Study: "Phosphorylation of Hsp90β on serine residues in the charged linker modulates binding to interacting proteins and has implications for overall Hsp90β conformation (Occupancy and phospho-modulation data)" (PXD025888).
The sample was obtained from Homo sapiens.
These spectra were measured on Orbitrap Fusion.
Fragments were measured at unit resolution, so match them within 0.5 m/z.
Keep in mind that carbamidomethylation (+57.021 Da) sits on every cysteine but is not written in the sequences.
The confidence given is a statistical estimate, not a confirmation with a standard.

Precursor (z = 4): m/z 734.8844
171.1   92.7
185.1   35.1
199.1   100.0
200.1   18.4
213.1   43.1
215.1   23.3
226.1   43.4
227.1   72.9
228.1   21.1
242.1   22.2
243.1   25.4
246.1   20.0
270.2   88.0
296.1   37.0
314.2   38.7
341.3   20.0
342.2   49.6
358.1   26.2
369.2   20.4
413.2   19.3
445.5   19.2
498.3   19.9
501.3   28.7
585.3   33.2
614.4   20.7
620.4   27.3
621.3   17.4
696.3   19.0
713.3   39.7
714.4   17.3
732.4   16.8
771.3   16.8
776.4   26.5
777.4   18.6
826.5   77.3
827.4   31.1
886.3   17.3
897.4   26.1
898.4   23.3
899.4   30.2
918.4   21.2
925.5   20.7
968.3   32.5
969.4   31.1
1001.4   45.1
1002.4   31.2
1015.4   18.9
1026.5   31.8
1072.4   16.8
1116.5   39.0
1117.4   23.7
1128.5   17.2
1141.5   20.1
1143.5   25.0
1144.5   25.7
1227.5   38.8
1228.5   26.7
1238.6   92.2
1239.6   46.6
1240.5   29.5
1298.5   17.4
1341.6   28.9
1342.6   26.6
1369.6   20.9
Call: VVAAPQR[Label:13C(6)15N(4)]PGTEPQPEMPDTVLQSETLK[Label:13C(6)15N(2)] (very high)
Modified residues: a heavy SILAC label on R7 and a heavy SILAC label on K27 | Formula: C114[13C]12H208N28[15N]6O43S | Bond coverage: 15 of 26 | Protein match: Mitochondrial proton/calcium exchanger protein (LETM1, O95202) | Protein's organism: Homo sapiens | Observed mass: 2935.508 Da
Assignments: 171.1 (a2); 185.1 (y3^2); 199.1 (b2); 242.1 (a3); 270.2 (b3); 341.3 (b4); 369.2 (y3); 498.3 (y4); 585.3 (y5); 696.3 (y6-NH3); 713.3 (y6); 732.4 (b7); 826.5 (y7); 827.4 (y7+i); 925.5 (y8); 1026.5 (y9); 1116.5 (b11); 1117.4 (b11+i); 1141.5 (y10); 1238.6 (y11); 1239.6 (y11+i); 1298.5 (y23^2); 1341.6 (b13); 1342.6 (b13+i); 1369.6 (y12 or y25^2)